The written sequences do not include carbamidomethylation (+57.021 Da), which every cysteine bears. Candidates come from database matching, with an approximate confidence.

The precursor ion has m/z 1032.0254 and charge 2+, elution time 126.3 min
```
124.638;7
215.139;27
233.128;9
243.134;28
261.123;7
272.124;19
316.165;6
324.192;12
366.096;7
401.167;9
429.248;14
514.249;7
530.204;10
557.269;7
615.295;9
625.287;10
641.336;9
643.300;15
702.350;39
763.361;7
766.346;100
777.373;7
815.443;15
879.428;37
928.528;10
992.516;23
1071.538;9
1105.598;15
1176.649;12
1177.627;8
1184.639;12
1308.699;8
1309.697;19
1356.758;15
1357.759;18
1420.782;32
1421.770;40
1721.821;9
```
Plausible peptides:
1) EIVGDEPFALLLPDM(ox)IM(ox)K	near certain
PTMs: oxidation on M15 and oxidation on M17; Molecular formula: C93H151N19O29S2; Monoisotopic mass: 2062.0367 Da; Precursor mass error: -0.2 ppm; Cleavages seen: 9 of 17; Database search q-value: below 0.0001; Observed mass: 2062.036 Da
Ions assigned:
- 215.14: a2
- 243.13: b2
- 272.12: VGD internal
- 316.17: PFA internal
- 324.19: b3-18
- 401.17: VGDE internal
- 429.25: PFAL internal
- 514.25: b5
- 615.30: a6
- 625.29: b6-18
- 643.30: b6
- 702.35: y6-64
- 766.35: y6
- 879.43: y7
- 992.52: y8
- 1071.54: b10
- 1105.60: y9
- 1176.65: y10
- 1184.64: b11
- 1356.76: y12-64
- 1357.76: y12-64 13C
- 1420.78: y12
- 1721.82: y15

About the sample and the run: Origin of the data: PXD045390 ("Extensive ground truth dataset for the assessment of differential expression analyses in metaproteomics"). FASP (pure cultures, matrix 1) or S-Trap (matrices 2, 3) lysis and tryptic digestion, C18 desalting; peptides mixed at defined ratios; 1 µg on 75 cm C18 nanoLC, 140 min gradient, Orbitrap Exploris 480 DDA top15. The peptides come from proteins digested with trypsin. Setup: Orbitrap Exploris 480, HCD.